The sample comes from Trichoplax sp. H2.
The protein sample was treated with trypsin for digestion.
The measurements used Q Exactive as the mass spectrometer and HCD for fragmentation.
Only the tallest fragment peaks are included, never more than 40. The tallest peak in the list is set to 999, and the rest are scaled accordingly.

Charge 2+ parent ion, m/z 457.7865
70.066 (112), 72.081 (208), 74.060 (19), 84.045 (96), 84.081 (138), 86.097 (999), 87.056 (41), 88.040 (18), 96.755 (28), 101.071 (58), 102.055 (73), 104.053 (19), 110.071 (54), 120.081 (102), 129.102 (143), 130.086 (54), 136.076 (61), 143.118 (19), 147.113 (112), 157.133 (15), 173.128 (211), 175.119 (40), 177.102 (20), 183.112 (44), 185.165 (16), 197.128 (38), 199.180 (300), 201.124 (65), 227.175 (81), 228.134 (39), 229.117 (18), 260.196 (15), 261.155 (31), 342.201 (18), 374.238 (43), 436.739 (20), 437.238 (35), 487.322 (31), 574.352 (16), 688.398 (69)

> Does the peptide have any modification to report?
No modifications to list.

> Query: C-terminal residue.
Lysine, i.e. K.

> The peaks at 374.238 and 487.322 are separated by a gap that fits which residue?
A gap of 113.084 fits leucine or isoleucine (L/I), residue mass 113.084.

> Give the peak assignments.
147.113 -> y1 | 260.196 -> y2 | 374.238 -> y3 | 487.322 -> y4 | 574.352 -> y5 | 688.398 -> y6 | 227.175 -> b2 | 129.102 -> y1-H2O | 130.086 -> y1-NH3 | 199.180 -> a2 | 173.128 -> internal SL-CO | 183.112 -> internal SL-H2O | 201.124 -> internal SL | 228.134 -> internal LN | 84.081 -> immonium K-NH3 | 86.097 -> immonium L/I | 87.056 -> immonium N

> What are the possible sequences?
* LLNSLNLK	99%

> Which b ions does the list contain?
b2.

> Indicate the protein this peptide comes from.
Disease resistance R13L4/SHOC-2-like LRR domain-containing protein (TRIADDRAFT_51723, B3RKQ5, Trichoplax adhaerens), residues 203 to 210.